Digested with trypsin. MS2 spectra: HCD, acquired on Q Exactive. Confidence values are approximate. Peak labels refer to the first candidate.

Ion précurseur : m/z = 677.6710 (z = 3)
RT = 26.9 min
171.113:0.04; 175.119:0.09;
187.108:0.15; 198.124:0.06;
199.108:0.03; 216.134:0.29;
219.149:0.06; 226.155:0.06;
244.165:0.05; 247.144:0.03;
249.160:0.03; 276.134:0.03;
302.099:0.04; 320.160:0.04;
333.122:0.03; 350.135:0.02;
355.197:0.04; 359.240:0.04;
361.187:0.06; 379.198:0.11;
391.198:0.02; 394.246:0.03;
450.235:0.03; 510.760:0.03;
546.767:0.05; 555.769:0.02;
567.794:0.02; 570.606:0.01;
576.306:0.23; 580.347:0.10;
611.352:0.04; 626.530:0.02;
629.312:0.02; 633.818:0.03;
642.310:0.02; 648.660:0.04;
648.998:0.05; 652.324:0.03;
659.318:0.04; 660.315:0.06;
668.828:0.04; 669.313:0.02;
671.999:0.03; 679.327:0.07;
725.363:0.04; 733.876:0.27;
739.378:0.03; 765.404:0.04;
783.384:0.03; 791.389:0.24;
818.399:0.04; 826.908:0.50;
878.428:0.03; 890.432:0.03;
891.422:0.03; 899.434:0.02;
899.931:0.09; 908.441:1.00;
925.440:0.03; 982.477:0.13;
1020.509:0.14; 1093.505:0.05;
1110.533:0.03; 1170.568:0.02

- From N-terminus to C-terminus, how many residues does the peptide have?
  Residue count: 18.

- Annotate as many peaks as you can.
  175.119 = y1 | 359.240 = y3 | 739.378 = y6 | 576.306 = y10^2 | 633.818 = y11^2 | 733.876 = y13^2 | 791.389 = y14^2 | 826.908 = y15^2 | 908.441 = y16^2 | 648.660 = y17^3 | 216.134 = b2 | 379.198 = b3 | 450.235 = b4 | 567.794 = y10-NH3^2 | 668.828 = y12-NH3^2 | 725.363 = y13-NH3^2 | 818.399 = y15-NH3^2 | 899.434 = y16-H2O^2 | 899.931 = y16-NH3^2 | 198.124 = b2-H2O | 199.108 = b2-NH3 | 361.187 = b3-H2O | 671.999 = prec-NH3^3 | 350.135 = YAD internal | 648.998 = y17^3+i

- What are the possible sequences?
  SKYADLSDAANRNHEALR
Posterior probability: 99%